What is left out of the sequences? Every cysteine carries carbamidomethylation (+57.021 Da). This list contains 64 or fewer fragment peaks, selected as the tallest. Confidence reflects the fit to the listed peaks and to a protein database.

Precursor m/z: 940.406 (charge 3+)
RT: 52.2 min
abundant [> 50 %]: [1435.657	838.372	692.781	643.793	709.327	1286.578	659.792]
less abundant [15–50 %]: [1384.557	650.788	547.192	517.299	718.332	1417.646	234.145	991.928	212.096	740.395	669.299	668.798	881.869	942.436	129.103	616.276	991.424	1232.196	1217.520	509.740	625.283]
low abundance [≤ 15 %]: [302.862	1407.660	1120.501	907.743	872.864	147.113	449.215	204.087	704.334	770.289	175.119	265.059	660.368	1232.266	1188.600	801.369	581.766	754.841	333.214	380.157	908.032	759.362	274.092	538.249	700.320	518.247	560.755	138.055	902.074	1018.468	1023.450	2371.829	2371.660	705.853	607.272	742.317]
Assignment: GSHVHSGPTSAGSSSVPS(ph)PGQPGS(ph)PSVSK [98%]
Mods: phosphorylation on S18 and phosphorylation on S24; Molecular formula: C110H177N35O48P2; Monoisotopic mass: 2818.1960 Da; Backbone bonds with an ion: 14 of 28; Neutral mass: 2818.196 Da; Residues the ladder does not order: G1-H5, S6-A11, P17-S18, G20-Q21, P22-S24, P25-S26
Fragment annotation:
y1-18: 129.103
y1: 147.113
y2: 234.145
PS(ph) internal: 265.059
y3: 333.214
b11^2+: 509.740
y5: 517.299
b5: 518.247
b12^2+: 538.249
PS(ph)PGQ internal: 547.192
y11^2+: 560.755
b13^2+: 581.766
b14-18^2+: 616.276
b14^2+: 625.283
y13-98^2+: 643.793
b15-18^2+: 659.792
b15^2+: 668.798
b15^2+ isotope: 669.299
y13^2+: 692.781
b16-18^2+: 709.327
b16^2+: 718.332
y8-98: 740.395
y14^2+: 742.317
b18-98^2+: 801.369
y8: 838.372
y17^2+: 872.864
precursor-98^3+: 907.743
b21-98^2+: 942.436
b21^2+: 991.424
b21^2+ isotope: 991.928
b11: 1018.468
y10: 1023.450
y11: 1120.501
y13-98: 1286.578
y13: 1384.557
a16: 1407.660
b16-18: 1417.646
b16: 1435.657

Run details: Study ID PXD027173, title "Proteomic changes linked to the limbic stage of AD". Biological source: Homo sapiens. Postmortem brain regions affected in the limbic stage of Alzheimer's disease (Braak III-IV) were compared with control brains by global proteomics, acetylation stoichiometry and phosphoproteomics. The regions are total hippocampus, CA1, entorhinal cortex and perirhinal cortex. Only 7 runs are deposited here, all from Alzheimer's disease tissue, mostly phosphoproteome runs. The sample: material: brain tissue, entorhinal cortex; clinical group: Alzheimer's disease (Braak stage III-IV); extract: Fe(III)-IMAC phosphopeptide enrichment. The enzyme used for digestion was trypsin. Run on Q Exactive HF, fragmented with HCD.